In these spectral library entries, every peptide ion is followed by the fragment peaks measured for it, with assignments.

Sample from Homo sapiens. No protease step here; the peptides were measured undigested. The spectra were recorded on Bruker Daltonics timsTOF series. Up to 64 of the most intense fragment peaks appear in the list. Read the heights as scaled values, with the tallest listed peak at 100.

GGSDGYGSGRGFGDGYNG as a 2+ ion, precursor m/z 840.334
392.150:3% "y4-H2O", 410.160:2% "y4"
490.192:2%, 502.163:3%
509.190:4% "a6", 515.671:2%
519.165:3% "b6-H2O", 528.240:2%
537.188:9% "b6", 582.209:2% "y6"
618.757:6%, 622.125:2%
663.236:4% "b8-H2O", 667.753:2%
678.103:2%, 678.349:2%
681.248:2% "b8", 687.161:2%
782.647:4%, 786.301:4% "y8"
813.819:3%, 820.841:2%
822.319:3%, 895.352:3%
899.398:2%, 926.014:2%
926.391:2%, 954.403:3%
988.338:2%, 999.411:4% "y10"
1024.406:3%, 1038.426:2%
1051.432:2%, 1068.438:3% "y11-H2O"
1083.465:2%, 1086.458:3% "y11"
1098.450:8% "b12", 1101.455:2%
1104.254:2%, 1113.424:3%
1126.448:4% "y12-NH3", 1143.112:3%
1143.477:17% "y12", 1151.390:2%
1155.463:5% "b13", 1161.483:2%
1190.398:3%, 1270.474:11% "b14"
1306.508:3% "y13", 1327.515:3% "b15"
1329.462:2%, 1363.529:9% "y14"
1385.552:4%, 1463.590:5%
1478.543:6% "y15", 1490.589:12% "b16"
1547.594:4% "y16-H2O", 1560.599:4%
1586.597:5% "b17-H2O", 1604.629:17% "b17"
1644.619:8%, 1661.645:30%
1679.669:100% "parent", 1683.208:3%
Match confidence: 0.99